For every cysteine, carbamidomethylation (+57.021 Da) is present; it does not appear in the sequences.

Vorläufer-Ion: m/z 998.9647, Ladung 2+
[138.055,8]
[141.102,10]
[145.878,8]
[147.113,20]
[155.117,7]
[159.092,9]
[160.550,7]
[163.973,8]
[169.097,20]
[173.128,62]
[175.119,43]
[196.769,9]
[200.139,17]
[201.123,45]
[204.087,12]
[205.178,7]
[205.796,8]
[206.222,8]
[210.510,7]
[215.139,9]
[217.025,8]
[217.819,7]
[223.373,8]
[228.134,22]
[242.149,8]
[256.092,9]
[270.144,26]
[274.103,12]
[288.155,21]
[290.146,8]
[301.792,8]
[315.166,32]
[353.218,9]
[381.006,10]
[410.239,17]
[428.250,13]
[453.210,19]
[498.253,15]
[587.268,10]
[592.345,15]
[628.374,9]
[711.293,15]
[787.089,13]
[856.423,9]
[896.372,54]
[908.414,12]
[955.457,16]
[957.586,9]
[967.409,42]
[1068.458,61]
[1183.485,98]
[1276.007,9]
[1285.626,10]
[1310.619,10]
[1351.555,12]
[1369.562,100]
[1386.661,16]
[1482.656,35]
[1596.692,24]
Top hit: TVSLNLWDTAGQEEYDR (near certain)
Mods: none
Error: -1.3 ppm
Matched intensity: 67%
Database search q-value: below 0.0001
Protein match: Rho-related GTP-binding protein RhoG (rhogd, A0A8P4FZP8)
Position in protein: 50-66
Taxon: Dicentrarchus labrax
Observed mass: 1995.915 Da
Annotated peaks:
m/z 159.092: W immonium
m/z 173.128: a2
m/z 175.119: y1
m/z 200.139: int(LN-CO)
m/z 201.123: b2
m/z 228.134: int(LN)
m/z 270.144: b3-H2O
m/z 288.155: b3
m/z 290.146: y2
m/z 315.166: int(SLN)
m/z 428.250: int(SLNL)
m/z 453.210: y3
m/z 498.253: b5-NH3
m/z 711.293: y5
m/z 896.372: y7
m/z 967.409: y8
m/z 1068.458: y9
m/z 1183.485: y10
m/z 1351.555: y11-H2O
m/z 1369.562: y11
m/z 1482.656: y12
m/z 1596.692: y13

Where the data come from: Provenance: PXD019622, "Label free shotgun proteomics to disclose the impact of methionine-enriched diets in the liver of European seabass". Sample source (organism): Dicentrarchus labrax. Digestion enzyme: trypsin. Mass spectrometer used: Q Exactive.